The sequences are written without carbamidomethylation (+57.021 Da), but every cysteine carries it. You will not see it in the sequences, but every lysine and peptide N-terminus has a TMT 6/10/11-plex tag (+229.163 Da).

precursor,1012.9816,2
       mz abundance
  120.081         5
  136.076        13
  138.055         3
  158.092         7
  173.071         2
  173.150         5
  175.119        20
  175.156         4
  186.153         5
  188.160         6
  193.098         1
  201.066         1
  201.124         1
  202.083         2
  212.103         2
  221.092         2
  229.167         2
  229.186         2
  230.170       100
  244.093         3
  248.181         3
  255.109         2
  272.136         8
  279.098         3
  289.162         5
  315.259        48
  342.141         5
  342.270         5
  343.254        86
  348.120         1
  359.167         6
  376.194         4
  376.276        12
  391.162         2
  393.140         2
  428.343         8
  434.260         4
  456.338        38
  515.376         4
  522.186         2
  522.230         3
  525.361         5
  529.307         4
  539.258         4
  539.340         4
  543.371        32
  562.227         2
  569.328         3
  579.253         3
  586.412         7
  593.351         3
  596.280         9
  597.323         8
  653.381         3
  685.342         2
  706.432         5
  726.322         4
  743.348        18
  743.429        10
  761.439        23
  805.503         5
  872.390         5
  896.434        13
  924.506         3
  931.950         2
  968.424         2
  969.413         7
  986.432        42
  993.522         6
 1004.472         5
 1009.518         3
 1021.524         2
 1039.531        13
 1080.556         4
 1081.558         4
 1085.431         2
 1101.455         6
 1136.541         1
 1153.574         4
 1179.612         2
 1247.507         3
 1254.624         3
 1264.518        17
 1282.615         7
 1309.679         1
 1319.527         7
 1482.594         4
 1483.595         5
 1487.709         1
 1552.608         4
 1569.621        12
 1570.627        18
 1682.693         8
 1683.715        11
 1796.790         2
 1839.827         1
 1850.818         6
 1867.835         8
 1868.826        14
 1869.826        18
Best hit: LISW[Dioxidation]YDNEFGYSNR - 90%
Formula: C89[13C]4H130N21[15N]O29
Explained intensity: 74%
Backbone bonds with an ion: 13 of 13
Protein: Glyceraldehyde-3-phosphate dehydrogenase (GAPDH, P04406)
Stretches of unproven order: none
Marked peaks: [(120.08, "Imm-F"), (136.08, "Imm-Y"), (158.09, "y1-NH3"), (175.12, "y1"), (193.10, "internal-GY-CO"), (201.12, "internal-IS"), (202.08, "internal-SN"), (221.09, "internal-GY"), (230.17, "intact tag"), (244.09, "internal-NE"), (272.14, "y2-NH3"), (279.10, "internal-YD"), (289.16, "y2"), (315.26, "a1"), (343.25, "b1"), (359.17, "y3-NH3"), (376.19, "y3"), (391.16, "internal-NEF"), (393.14, "internal-YDN"), (428.34, "a2"), (456.34, "b2"), (515.38, "a3"), (522.19, "internal-YDNE"), (522.23, "y4-NH3"), (525.36, "b3-H2O"), (539.26, "y4"), (543.37, "b3"), (579.25, "y5-NH3"), (596.28, "y5"), (726.32, "y6-NH3"), (743.35, "y6"), (743.43, "b4-H2O"), (761.44, "b4"), (872.39, "y7"), (924.51, "b5"), (968.42, "y8-H2O"), (969.41, "y8-NH3"), (986.43, "y8"), (1004.47, "prec-NH3^2"), (1021.52, "b6-H2O"), (1039.53, "b6"), (1101.46, "y9"), (1136.54, "b7-NH3"), (1153.57, "b7"), (1247.51, "y10-NH3"), (1254.62, "a8"), (1264.52, "y10"), (1282.62, "b8"), (1482.59, "y11"), (1483.60, "y11 13C"), (1552.61, "y12-NH3"), (1569.62, "y12"), (1570.63, "y12 13C")]

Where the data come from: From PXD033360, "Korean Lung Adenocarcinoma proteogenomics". Taxon: Homo sapiens. The proteins underwent trypsin digestion. The instrument was Q Exactive, and the fragmentation method was HCD.